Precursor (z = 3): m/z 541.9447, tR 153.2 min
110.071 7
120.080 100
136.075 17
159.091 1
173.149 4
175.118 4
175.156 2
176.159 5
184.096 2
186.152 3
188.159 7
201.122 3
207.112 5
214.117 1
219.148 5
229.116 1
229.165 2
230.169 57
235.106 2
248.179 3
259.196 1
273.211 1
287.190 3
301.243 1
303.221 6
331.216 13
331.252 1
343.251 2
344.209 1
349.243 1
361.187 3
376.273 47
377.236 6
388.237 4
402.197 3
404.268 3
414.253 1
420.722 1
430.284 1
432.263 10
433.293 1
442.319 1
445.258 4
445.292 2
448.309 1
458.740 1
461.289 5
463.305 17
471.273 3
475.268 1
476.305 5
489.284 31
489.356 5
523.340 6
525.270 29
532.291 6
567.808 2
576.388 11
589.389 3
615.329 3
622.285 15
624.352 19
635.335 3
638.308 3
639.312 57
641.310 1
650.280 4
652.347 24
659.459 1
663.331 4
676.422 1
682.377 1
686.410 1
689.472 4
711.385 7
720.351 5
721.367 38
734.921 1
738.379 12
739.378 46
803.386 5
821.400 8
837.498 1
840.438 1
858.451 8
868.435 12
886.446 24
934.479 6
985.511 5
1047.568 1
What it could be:
1. (tmt)-TTGYSFVNC(mmts)K(tmt) | very high
Mods: a TMT 6/10/11-plex tag on the N-terminus, methylthio (MMTS) blocking on C9 and a TMT 6/10/11-plex tag on K10
Elemental formula: C66[13C]8H116N14[15N]2O20S2
Calculated monoisotopic mass: 1622.8202 Da
Error: -4.9 ppm
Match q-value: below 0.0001
Taxon: Rattus norvegicus
Order not fixed by the main ion series: none
Ions assigned:
120.080  immonium F
136.075  immonium Y
207.112  internal SF-CO
214.117  internal VN
230.169  whole tag
235.106  internal SF
303.221  a1
331.216  b1
361.187  internal FVN
376.273  y1
404.268  a2
414.253  b2-H2O
432.263  b2
461.289  a3
471.273  b3-H2O
489.284  b3
525.270  y2
622.285  y3-NH3
624.352  a4
638.308  y9-H2O++
639.312  y3
652.347  b4
711.385  a5
721.367  b5-H2O
738.379  y4
739.378  b5
858.451  a6
868.435  b6-H2O
886.446  b6
985.511  b7

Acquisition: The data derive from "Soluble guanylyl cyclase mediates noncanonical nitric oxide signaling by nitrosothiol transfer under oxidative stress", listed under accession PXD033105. The study's record names Mus musculus and Rattus norvegicus. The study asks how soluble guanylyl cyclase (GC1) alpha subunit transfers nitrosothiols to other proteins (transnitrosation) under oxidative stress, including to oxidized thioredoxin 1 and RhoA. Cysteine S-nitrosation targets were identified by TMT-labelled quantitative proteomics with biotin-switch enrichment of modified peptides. Proteins were subjected to digestion with trypsin. Acquisition was done on Q Exactive HF.